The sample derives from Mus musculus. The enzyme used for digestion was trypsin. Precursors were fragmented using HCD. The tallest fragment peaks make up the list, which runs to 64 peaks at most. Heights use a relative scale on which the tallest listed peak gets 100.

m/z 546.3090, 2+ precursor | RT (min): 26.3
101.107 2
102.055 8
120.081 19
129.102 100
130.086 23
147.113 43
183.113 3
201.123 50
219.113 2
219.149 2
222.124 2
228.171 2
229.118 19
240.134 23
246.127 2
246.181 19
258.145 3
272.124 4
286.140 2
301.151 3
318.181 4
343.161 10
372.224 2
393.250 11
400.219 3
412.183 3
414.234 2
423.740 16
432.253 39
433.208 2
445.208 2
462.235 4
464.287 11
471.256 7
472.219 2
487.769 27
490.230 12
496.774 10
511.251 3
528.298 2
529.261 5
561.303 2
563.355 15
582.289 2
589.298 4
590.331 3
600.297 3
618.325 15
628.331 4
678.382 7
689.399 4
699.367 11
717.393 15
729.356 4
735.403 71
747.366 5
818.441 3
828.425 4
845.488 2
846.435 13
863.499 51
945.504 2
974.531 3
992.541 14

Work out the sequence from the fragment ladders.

Charge 2+ and m/z 546.3090 put the neutral mass of the precursor at 1090.603 Da.

y ions read from the C-terminal end; the starting point is water plus a proton (19.018):
y1 147.113: +128.095 = K
y2 246.181: +99.068 = V
y3 393.250: +147.069 = F
y4 464.287: +71.037 = A
y5 563.355: +99.068 = V
y6 678.382: +115.027 = D
y7 735.403: +57.021 = G
y8 863.499: +128.096 = K
y9 992.541: +129.042 = E
MH+ - last y ion: 99.07 = V

Stepping through the b ions from the N-terminus, beginning from a proton (1.007):
b2 229.118: +228.111 = a gap consistent with D + L/I, or E + V, or M + P
b4 414.234: +185.116 = a gap consistent with G + K
b5 529.261: +115.027 = D
b6 628.331: +99.070 = V
b7 699.367: +71.036 = A
b8 846.435: +147.068 = F
b9 945.504: +99.069 = V
From the end of the b ladder to the whole peptide (MH+, less water): 128.10 = K

matched_peptide = VEKGDVAFVK; calculated_mass = 1090.602 Da.

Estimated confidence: almost certain, 99%
Peak labels:
ion	m/z
y1	147.113
y2	246.181
y3	393.250
y4	464.287
y5	563.355
y6	678.382
y7	735.403
y8	863.499
y8^2	432.253
y9	992.541
y9^2	496.774
b2	229.118
b4	414.234
b5	529.261
b6	628.331
b7	699.367
b8	846.435
b9	945.504
y1-18	129.102
y1-17	130.086
y2-18	228.171
y7-18	717.393
y8-18	845.488
y8-17^2	423.740
y9-18	974.531
y9-18^2	487.769
b5-18	511.251
b8-18	828.425
a2	201.123
a8	818.441
internal-AF	219.113
internal-EK-18	240.134
internal-EK	258.145
internal-GDV	272.124
internal-DVA	286.140
internal-KGD	301.151
internal-VAF	318.181
internal-GDVA	343.161
internal-KGDV	400.219
internal-DVAF	433.208
imm(K)	101.107
imm(E)	102.055
imm(F)	120.081